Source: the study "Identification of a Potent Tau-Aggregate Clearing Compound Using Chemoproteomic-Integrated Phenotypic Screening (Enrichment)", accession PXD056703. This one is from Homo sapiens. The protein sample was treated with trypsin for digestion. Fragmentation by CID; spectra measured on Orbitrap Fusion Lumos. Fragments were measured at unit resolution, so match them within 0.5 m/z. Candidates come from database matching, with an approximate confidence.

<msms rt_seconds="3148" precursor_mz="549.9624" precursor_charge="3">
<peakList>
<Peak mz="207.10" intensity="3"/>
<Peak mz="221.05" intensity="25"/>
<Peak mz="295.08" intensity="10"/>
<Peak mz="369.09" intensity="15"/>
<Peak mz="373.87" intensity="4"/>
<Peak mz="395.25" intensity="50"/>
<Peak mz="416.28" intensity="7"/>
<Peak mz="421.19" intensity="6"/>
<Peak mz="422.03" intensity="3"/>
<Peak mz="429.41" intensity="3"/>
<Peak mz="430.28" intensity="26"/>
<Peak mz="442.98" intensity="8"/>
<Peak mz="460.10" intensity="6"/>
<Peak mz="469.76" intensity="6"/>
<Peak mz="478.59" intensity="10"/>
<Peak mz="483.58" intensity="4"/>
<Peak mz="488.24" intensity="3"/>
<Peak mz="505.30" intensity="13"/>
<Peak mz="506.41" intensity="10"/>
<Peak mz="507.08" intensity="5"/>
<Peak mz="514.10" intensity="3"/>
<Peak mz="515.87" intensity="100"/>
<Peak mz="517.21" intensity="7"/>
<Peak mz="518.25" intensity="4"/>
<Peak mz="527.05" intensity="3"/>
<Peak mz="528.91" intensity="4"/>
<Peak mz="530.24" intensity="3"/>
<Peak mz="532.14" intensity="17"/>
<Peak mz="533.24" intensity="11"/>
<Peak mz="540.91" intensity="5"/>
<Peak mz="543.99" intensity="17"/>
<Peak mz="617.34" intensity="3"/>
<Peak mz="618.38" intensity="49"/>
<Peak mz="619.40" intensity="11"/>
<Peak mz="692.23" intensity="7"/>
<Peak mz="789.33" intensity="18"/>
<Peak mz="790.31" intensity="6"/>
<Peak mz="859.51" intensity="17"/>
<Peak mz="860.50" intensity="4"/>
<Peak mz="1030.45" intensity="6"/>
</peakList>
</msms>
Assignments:
| m/z | ion |
|---|---|
| 692.23 | y6 |
| 789.33 | y7 |
| 395.25 | y7^2 |
| 1030.45 | y10 |
| 515.87 | y10^2 |
| 505.30 | b2 |
| 618.38 | b3 |
| 859.51 | b6 |
| 430.28 | b6^2 |
| 478.59 | b7^2 |
| 488.24 | b2-17 |
| 421.19 | b6-18^2 |
| 469.76 | b7-18^2 |
| 543.99 | parent-18^3 |
| 619.40 | b3 isotope |
| 790.31 | y7 isotope |
| 860.50 | b6 isotope |
Potential peptides:
1) FK[TMT6plex]IPGSPPESM[Oxidation]GR (high, 85%)
2) something unlisted (very low, 15%)
Formula: C70[13C]4H119N18[15N]O21S
Calculated mass: 1646.8653 Da
Explained intensity: 68%
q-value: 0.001
Protein: Rab GDP dissociation inhibitor beta (GDI2, P50395)
Protein's organism: Homo sapiens
Measured neutral mass: 1646.865 Da